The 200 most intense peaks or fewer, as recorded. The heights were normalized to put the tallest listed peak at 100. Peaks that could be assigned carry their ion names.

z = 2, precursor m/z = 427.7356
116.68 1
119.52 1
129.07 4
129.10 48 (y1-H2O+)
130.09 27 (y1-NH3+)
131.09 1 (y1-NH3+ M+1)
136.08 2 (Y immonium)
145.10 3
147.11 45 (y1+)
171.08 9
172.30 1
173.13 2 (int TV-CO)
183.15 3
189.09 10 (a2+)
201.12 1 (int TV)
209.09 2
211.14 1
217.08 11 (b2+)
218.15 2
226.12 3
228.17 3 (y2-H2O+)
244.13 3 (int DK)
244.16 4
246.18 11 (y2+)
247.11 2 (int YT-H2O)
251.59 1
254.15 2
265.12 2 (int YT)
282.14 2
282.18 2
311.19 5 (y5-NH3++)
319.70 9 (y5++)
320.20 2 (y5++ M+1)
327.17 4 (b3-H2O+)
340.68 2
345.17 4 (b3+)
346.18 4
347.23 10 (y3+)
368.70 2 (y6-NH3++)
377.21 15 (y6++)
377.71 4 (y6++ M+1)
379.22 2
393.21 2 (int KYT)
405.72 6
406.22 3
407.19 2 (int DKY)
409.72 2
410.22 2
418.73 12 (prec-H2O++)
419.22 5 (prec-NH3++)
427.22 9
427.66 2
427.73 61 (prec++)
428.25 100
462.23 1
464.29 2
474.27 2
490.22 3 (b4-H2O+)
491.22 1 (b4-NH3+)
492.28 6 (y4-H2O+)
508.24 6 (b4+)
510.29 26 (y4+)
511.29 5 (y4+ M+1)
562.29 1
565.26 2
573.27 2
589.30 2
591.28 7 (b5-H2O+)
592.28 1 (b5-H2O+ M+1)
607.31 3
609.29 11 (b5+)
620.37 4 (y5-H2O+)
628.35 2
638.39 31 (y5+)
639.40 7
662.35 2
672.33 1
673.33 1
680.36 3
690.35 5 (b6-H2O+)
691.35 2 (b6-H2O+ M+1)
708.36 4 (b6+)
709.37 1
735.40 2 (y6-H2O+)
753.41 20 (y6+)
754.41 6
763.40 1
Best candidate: TDKYTVK (confidence 0.99)
Modifications: none | Elemental formula: C38H63N9O13 | Monoisotopic mass: 853.4545 Da | Bonds covered: 6 of 6 | Source protein: beta-galactosidase (Amuc_0824, B2UQC2) | Protein positions: 1124-1130 | Organism: Akkermansia muciniphila | Neutral mass: 853.457 Da

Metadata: The sample analysed here came from Akkermansia muciniphila ATCC BAA-835. Sample details: strain: MucT (ATCC BAA-835); material: cells; medium: basal medium; treatment: vehicle control; time: 12 h. Digestion of the proteins employed trypsin. The peptide ions were fragmented by HCD; the mass spectrometer was Orbitrap Exploris 480.